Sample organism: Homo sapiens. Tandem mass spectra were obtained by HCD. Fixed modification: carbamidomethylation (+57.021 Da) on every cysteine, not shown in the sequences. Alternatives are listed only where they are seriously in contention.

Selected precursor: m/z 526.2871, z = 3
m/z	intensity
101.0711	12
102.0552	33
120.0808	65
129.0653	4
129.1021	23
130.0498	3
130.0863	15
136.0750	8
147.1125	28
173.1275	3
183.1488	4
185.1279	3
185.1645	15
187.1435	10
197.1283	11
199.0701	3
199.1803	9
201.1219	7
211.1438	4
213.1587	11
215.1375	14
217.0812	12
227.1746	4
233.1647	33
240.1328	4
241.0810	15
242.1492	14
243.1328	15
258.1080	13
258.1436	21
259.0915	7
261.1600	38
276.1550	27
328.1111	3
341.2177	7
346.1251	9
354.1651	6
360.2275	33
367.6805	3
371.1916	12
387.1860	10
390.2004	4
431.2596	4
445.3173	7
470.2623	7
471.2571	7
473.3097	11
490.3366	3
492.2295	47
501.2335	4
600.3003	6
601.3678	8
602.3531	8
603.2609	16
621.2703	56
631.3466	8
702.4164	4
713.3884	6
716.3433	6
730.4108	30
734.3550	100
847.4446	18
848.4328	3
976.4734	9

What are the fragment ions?
y1 (147.1125); y2 (276.1550); y4 (492.2295); y5 (621.2703); y6 (734.3550); y6++ (367.6805); y7 (847.4446); y8 (976.4734); b2 (261.1600); b3 (360.2275); b4 (473.3097); b5 (601.3678); b6 (730.4108); y1-H2O (129.1021); y1-NH3 (130.0863); y2-H2O (258.1436); y3-H2O (387.1860); y5-H2O (603.2609); y6-H2O (716.3433); b6-NH3 (713.3884); a2 (233.1647); a4 (445.3173); a6 (702.4164); int LV-CO (185.1645); int ES-H2O (199.0701); int IL-CO (199.1803); int LV (213.1587); int EI-CO (215.1375); int ES (217.0812); int IL (227.1746); int EE-H2O (241.0810); int LQ (242.1492); int EI (243.1328); int QE (258.1080); int EE (259.0915); int ESE-H2O (328.1111); int VLQ (341.2177); int ESE (346.1251); int LQE (371.1916); int VLQE (470.2623); immonium Q (101.0711); immonium E (102.0552); immonium F (120.0808)

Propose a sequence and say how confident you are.
  FLVLQEILESEEK (prob. 0.99)

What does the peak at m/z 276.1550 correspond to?
The peak at m/z 276.1550 belongs to y2, i.e. the last 2 residues (EK), charge 1+.

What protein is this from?
PDZ and LIM domain protein 1 (PDLIM1, O00151), residues 216 to 228.